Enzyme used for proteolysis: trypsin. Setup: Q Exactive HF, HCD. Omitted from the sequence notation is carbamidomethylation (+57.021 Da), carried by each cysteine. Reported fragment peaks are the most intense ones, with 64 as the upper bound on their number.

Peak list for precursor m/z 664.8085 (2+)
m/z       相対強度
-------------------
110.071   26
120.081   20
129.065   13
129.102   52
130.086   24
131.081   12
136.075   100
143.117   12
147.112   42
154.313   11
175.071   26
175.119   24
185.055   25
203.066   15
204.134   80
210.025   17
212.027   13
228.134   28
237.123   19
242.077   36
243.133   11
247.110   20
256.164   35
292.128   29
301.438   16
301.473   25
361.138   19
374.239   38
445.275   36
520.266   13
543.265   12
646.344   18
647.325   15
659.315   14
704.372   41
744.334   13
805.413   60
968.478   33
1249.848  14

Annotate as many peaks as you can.
147.112: y(1) +K, 204.134: y(2) +G, 374.239: y(4) +GI, 445.275: y(5) +A, 704.372: y(7) +CV, 805.413: y(8) +T, 968.478: y(9) +Y, 203.066: b(2) +DS, 361.138: b(4) +GT, 129.102: y(1)-H2O, 130.086: y(1)-NH3, 185.055: b(2)-H2O, 242.077: b(3)-H2O, 175.071: a(2), 129.065: internal AG, 228.134: internal VAG, 136.075: Y immonium

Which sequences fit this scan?
DSGTYTCVAGIGK
Confidence in the match: very high